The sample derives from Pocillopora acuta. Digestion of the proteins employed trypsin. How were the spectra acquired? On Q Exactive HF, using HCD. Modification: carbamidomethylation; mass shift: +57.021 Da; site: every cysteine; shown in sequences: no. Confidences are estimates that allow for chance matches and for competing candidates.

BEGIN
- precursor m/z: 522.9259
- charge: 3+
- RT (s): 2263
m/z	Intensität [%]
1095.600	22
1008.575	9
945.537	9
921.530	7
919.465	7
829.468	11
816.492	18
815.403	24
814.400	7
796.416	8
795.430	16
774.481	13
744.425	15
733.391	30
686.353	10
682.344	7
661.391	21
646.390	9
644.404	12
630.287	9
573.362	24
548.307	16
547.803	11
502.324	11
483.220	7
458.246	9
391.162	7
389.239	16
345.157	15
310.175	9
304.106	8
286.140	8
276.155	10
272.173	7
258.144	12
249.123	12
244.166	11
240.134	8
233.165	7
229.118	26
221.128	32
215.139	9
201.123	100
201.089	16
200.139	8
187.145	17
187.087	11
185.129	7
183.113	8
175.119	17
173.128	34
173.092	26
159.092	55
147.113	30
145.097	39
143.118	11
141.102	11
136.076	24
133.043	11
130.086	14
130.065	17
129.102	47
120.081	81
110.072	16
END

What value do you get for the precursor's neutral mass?
1565.756 Da, from (m/z − 1.00728) × 3.

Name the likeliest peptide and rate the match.
EKNEFWCALLEK
Match confidence: 99%
Alternatives: -

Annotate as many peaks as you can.
147.11 (y1), 276.16 (y2), 389.24 (y3), 502.32 (y4), 573.36 (y5), 733.39 (y6), 919.47 (y7), 258.14 (b2), 129.10 (y1-H2O), 130.09 (y1-NH3), 240.13 (b2-H2O), 483.22 (b4-H2O), 630.29 (b5-H2O), 345.16 (internal CAL), 391.16 (internal NEF), 458.25 (internal CALL), 120.08 (immonium F), 133.04 (immonium C(cam)), 159.09 (immonium W)

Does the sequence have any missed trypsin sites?
After K2; 1 in total.